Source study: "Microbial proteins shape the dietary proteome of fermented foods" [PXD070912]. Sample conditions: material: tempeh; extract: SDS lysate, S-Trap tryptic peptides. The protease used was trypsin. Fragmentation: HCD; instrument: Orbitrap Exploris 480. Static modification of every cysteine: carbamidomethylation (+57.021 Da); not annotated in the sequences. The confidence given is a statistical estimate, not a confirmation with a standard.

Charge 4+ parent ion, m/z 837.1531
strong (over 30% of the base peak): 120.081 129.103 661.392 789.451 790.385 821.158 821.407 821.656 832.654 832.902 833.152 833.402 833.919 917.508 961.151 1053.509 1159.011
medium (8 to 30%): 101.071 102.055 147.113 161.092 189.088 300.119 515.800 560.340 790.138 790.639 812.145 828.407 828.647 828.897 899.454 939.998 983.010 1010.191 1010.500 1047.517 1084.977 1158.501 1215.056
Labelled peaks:
immonium Q	101.071
immonium E	102.055
immonium F	120.081
y1-H2O	129.103
y1	147.113
a2	161.092
b2	189.088
b3-H2O	300.119
y9^2	515.800
y5	560.340
y6	661.392
y7	789.451
y29^4	790.138
y29^4+i	790.385
y29^4+2i	790.639
prec-CH4SO^4	821.158
prec-CH4SO^4+i	821.407
prec-CH4SO^4+2i	821.656
prec-H2O^4	832.654
prec-NH3^4	832.902
prec-NH3^4+i	833.152
prec-NH3^4+2i	833.402
y25^3	899.454
y8	917.508
y27^3	961.151
y18^2	983.010
b21^2	1084.977
b22^2	1158.501
b22^2+i	1159.011
b23^2	1215.056
Rank 1: TSEM[Oxidation]GQSTKESAQSGKDNTQGFLQQTGEKVK
How sure: probable, 90%
Calculated mass: 3344.5790 Da | Mass error: +1.3 ppm | Matched intensity: 82% | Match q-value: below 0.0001 | Precursor neutral mass: 3344.583 Da | Order not fixed by the main ion series: T1-S2, E3-M4, G5-Q6, S7-Q13, S14-G21, G27-V30